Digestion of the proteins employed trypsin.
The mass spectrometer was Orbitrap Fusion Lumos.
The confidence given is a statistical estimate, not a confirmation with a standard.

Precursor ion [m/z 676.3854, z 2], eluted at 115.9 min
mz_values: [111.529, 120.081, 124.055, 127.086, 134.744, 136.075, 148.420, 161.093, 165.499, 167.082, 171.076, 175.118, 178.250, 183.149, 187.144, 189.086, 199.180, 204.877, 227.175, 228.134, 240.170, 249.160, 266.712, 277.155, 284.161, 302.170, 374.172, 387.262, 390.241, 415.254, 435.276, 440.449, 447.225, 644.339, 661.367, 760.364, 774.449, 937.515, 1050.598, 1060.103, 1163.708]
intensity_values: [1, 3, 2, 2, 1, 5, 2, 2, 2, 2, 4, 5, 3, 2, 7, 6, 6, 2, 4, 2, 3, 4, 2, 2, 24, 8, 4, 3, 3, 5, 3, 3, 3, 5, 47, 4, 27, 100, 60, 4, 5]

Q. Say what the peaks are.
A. imm(F) at 120.081, imm(Y) at 136.075, a2 at 161.093, b2-H2O at 171.076, y1 at 175.118, b2 at 189.086, II-CO internal at 199.180, II internal at 227.175, IY-CO internal at 249.160, IY internal at 277.155, b3-H2O at 284.161, b3 at 302.170, PEF internal at 374.172, a4 at 387.262, IIY internal at 390.241, b4 at 415.254, y3 at 435.276, y5-NH3 at 644.339, y5 at 661.367, y6 at 774.449, y7 at 937.515, y8 at 1050.598

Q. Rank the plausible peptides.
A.
1. STIIYLPEFIR: 99%